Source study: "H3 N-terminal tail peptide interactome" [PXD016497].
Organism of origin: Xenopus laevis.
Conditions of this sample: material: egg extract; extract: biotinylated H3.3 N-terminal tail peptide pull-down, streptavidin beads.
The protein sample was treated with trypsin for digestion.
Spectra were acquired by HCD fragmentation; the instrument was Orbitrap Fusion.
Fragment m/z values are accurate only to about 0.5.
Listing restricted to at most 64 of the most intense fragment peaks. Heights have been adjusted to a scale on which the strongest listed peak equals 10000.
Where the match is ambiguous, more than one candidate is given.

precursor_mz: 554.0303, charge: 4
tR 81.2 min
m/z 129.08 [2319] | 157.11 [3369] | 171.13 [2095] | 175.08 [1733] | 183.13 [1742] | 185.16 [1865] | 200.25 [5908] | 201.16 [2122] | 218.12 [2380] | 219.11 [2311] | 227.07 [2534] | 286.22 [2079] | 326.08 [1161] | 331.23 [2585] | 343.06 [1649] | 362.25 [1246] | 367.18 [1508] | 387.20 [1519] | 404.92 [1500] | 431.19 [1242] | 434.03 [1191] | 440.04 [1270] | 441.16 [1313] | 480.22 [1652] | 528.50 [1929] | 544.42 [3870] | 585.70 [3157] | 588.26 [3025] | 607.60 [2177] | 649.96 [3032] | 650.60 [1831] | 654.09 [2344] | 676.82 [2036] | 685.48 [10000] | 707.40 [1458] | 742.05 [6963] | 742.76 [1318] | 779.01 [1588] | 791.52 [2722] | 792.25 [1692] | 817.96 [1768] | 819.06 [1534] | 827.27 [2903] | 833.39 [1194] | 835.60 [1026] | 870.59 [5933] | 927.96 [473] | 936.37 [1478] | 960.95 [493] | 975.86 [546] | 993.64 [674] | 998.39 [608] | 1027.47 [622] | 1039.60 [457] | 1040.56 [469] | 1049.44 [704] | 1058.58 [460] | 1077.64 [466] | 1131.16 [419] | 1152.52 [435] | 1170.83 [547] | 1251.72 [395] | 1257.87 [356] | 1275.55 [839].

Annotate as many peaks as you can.
  157.11 y1-H2O
  175.08 y1
  200.25 a2
  326.08 b3-NH3
  331.23 y3
  343.06 b3
  585.70 y10++
  649.96 y11++
  685.48 y12++
  742.05 y13++
  791.52 y14++
  817.96 y15-H2O++
  827.27 y15++ or b8-NH3
  870.59 y16++
  936.37 y17++
  993.64 y18++
  1027.47 b10-NH3
  1039.60 y9-NH3
  1152.52 y10-NH3

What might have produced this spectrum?
NLDMSAVLAEITHTDRDGVR
Certainty: 0.99

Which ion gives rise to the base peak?
That's y12++ at m/z 685.48, in other words the last 12 residues (AEITHTDRDGVR), charge 2+.